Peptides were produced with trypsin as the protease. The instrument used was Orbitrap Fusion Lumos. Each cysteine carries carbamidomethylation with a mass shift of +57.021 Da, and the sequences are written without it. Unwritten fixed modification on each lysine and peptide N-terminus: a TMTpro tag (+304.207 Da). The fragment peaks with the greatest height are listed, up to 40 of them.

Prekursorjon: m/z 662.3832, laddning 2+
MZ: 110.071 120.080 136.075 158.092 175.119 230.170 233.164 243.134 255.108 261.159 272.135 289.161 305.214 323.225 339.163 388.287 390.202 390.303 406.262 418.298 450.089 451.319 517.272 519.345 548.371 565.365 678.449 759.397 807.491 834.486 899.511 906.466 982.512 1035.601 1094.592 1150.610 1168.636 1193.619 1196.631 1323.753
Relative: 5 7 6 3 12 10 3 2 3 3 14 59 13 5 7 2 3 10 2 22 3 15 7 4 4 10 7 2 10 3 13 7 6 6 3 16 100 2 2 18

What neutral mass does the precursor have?
Using (m/z − 1.00728) × 2, the mass is 1322.752 Da.

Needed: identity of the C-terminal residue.
It is arginine (R).

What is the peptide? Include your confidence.
IFLEIDNR, probability 99%

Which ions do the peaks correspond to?
175.119	y1
289.161	y2
517.272	y4
759.397	y6
906.466	y7
418.298	b1
565.365	b2
678.449	b3
807.491	b4
1035.601	b6
158.092	y1-NH3
272.135	y2-NH3
390.303	a1
1323.753	p
233.164	FL-CO internal
243.134	LE internal
261.159	FL internal
390.202	FLE internal
120.080	imm(F)
305.214	whole tag

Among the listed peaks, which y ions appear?
y1, y2, y4, y6 and y7.